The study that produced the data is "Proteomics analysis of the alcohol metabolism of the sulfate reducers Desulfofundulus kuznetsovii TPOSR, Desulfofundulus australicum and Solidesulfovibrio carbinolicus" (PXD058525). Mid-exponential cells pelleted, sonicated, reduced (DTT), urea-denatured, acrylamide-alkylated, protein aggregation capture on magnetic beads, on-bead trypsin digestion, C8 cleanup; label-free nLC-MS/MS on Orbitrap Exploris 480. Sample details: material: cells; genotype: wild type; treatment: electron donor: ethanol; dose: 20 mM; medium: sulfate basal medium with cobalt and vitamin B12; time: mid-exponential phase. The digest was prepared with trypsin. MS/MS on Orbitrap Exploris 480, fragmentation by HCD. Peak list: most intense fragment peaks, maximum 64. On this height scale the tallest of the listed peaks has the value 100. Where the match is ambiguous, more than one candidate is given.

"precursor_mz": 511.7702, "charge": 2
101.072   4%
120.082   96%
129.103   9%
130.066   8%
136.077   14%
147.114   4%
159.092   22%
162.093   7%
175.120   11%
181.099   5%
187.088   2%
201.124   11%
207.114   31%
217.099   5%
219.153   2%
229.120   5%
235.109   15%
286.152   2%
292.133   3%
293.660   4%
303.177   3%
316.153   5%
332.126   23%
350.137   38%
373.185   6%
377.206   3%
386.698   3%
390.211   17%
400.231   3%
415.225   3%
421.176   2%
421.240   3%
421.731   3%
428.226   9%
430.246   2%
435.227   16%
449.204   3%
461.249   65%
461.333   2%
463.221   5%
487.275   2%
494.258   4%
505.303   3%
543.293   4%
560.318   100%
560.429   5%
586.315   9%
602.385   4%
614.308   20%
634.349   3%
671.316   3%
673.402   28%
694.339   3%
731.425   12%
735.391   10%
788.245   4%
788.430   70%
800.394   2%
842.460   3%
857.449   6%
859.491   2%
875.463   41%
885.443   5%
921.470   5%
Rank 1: FSDIVASQR (confidence 99%)
Modifications: none
Elemental formula: C44H71N13O15
Mass error: +6.4 ppm
Backbone bonds with an ion: 8 of 8
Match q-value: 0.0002
Source protein: Radical SAM protein (C3Y92_20455, A0A4P6HR62)
Marked peaks: {"101.072": "Imm-Q", "120.082": "Imm-F", "175.120": "y_1", "201.124": "int(DI-28)", "207.114": "a_2", "217.099": "b_2-18", "229.120": "int(DI)", "235.109": "b_2", "286.152": "y_2-17", "303.177": "y_2", "316.153": "int(SDI)", "332.126": "b_3-18", "350.137": "b_3", "373.185": "y_3-17", "390.211": "y_3", "435.227": "a_4", "461.249": "y_4", "463.221": "b_4", "543.293": "y_5-17", "560.318": "y_5", "673.402": "y_6", "788.430": "y_7", "857.449": "y_8-18", "875.463": "y_8"}
Likely also present: RAEAWWTEKTEK [z=3] - y_1 147.114, y_3 377.206, b_4 428.226, y_4 505.303, b_5 614.308, y_6 735.391, y_7 921.470